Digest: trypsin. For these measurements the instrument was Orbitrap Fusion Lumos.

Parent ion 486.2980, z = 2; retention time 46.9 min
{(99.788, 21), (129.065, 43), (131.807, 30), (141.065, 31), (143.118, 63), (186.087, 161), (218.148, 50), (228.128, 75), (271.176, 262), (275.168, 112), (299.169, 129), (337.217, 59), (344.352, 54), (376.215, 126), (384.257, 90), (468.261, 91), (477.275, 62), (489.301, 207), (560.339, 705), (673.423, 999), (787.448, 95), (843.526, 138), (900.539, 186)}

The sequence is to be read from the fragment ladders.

The precursor at m/z 486.2980 with charge 2+ has a neutral mass of 970.581 Da.

Starting from water plus a proton (19.018), the y series reads from the C-terminus:
y2 218.148: +199.130 = perhaps A + K (order unknown)
y3 275.168: +57.020 = G
y4 376.215: +101.047 = T
y5 489.301: +113.086 = L/I
y6 560.339: +71.038 = A
y7 673.423: +113.084 = L/I
y9 843.526: +170.103 = perhaps A + V, or G + L/I (order unknown)
y10 900.539: +57.013 = G
Step from the final y ion to the whole peptide (MH+): 71.05 = A

The b-ion series, read from the N-terminus, with a start of 1.007 (one proton):
b? 129.065: +128.058 = perhaps Q, or A + G (order unknown)
b? 186.087: +57.022 = G
b? 299.169: +113.082 = L/I

The steps fix AGGLLALTG(199.130 Da), where a mass stands for residues that they leave open. L stands for leucine or isoleucine, which have the same mass.

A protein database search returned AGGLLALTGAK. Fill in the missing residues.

199.130: AK, 199.132 by calculation
The whole peptide comes to 970.581 Da, against 970.581 measured.

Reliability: very high, 99%
Peak labels:
673.423  y7
560.339  y6
271.176  a4
489.301  y5
900.539  y10
186.087  b3
843.526  y9
299.169  b4
376.215  y4
275.168  y3
337.217  y7(2+)
218.148  y2
129.065  b2